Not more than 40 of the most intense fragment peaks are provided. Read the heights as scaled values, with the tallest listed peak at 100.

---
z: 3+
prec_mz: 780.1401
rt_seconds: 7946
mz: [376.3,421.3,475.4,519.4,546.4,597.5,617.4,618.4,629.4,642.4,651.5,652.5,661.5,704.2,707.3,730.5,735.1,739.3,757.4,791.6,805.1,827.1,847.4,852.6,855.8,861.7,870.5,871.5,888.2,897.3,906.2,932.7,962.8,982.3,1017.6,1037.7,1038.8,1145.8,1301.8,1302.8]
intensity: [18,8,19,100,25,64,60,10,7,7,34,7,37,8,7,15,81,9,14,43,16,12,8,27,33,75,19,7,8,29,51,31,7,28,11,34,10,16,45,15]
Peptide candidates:
1. ALETLTGALFQRPPLIAAVK[TMT6plex]	secure
Matched intensity: 95% | Bond coverage: 14 of 19 | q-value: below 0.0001 | Organism: Homo sapiens | Measured neutral mass: 2337.398 Da | Order not shown by the fragments: A1-T4, P13-L15
Ion assignments: 376.3 -> y1, 475.4 -> y2, 546.4 -> y3, 617.4 -> y4, 730.5 -> y5, 1037.7 -> y8, 519.4 -> y8²⁺, 597.5 -> y9²⁺, 661.5 -> y10²⁺, 735.1 -> y11²⁺, 791.6 -> y12²⁺, 827.1 -> y13²⁺, 855.8 -> y14²⁺, 906.2 -> y15²⁺, 962.8 -> y16²⁺, 629.4 -> b6, 757.4 -> b8, 870.5 -> b9, 1017.6 -> b10, 1145.8 -> b11, 1301.8 -> b12, 651.5 -> b12²⁺, 805.1 -> b15²⁺, 861.7 -> b16²⁺, 932.7 -> b18²⁺, 982.3 -> b19²⁺, 888.2 -> b17-H2O²⁺, 852.6 -> b16-H2O²⁺ or b9-H2O, 897.3 -> b17²⁺ or y15-H2O²⁺, 618.4 -> y4 isotope, 871.5 -> b9 isotope, 1038.8 -> y8 isotope, 1302.8 -> b12 isotope

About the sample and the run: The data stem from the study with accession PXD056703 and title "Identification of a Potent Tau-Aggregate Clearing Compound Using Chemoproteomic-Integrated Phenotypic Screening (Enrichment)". Species: Homo sapiens. Protease: trypsin. Instrument = Orbitrap Fusion Lumos; fragmentation = CID. Fragment masses are of low resolution, good to about 0.5 m/z.